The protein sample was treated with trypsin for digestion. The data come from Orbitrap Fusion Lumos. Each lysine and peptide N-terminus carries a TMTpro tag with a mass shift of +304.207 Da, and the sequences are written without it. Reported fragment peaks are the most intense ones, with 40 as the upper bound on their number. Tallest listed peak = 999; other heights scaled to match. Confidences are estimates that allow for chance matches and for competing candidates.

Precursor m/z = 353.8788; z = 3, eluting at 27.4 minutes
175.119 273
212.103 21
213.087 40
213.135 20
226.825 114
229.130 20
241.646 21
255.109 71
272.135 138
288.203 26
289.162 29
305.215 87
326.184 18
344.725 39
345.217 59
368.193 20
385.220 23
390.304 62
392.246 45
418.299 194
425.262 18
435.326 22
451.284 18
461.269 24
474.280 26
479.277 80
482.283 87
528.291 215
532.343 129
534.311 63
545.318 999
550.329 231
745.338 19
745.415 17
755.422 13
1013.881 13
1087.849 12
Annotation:
175.119: y1 +R
288.203: y2 +I
425.262: y3 +H
213.135: y3 2+
482.283: y4 +G
241.646: y4 2+
392.246: b1 +S
479.277: b2 +S
326.184: y6-NH3 2+
461.269: b2-H2O
451.284: a2
305.215: intact tag
Assignment: SSVGHIR
Confidence in the match: firm, 99%
PTMs: only the fixed ones
Chemical formula: C39[13C]7H79N13[15N]2O13
Intensity explained: 22%
Bond coverage: 6 of 6
Order taken from the database: none